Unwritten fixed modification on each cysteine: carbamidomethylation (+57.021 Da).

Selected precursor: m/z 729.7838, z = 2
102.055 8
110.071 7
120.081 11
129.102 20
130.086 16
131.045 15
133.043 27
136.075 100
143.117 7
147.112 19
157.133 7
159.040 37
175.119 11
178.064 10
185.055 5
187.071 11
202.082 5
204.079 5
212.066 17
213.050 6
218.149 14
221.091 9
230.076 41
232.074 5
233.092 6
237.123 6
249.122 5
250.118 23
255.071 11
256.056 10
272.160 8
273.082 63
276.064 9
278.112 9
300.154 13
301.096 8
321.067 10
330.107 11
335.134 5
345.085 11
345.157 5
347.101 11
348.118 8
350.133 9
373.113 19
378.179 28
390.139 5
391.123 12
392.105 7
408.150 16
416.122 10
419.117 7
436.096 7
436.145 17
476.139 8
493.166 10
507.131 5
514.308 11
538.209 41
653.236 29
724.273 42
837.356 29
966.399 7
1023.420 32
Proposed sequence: [+43.0058]-DNYGELADCCAK [0.80]
Fragment annotation: 102.055: immonium E, 129.102: y_1-H2O, 130.086: y_1-NH3, 131.045: a_1, 133.043: immonium C(cam), 136.075: immonium Y, 147.112: y_1, 159.040: b_1, 187.071: internal GE, 204.079: internal CA-CO, 218.149: y_2, 221.091: internal YG, 232.074: internal CA, 250.118: internal NY-CO, 255.071: b_2-H2O, 256.056: b_2-NH3, 273.082: b_2, 276.064: internal DC, 278.112: internal NY, 300.154: internal GEL, 321.067: internal CC, 335.134: internal NYG, 347.101: internal ADC, 350.133: internal YGE, 378.179: y_3, 392.105: internal CCA, 408.150: a_3, 419.117: b_3-NH3, 436.096: internal DCC, 436.145: b_3, 476.139: b_4-NH3, 493.166: b_4, 507.131: internal ADCC, 538.209: y_4, 653.236: y_5, 724.273: y_6, 837.356: y_7, 966.399: y_8, 1023.420: y_9

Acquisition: The analysed material came from Rattus norvegicus. Conditions of this sample: method: nanoLC-MS/MS, data-dependent acquisition, label-free. Peptides were produced with trypsin as the protease.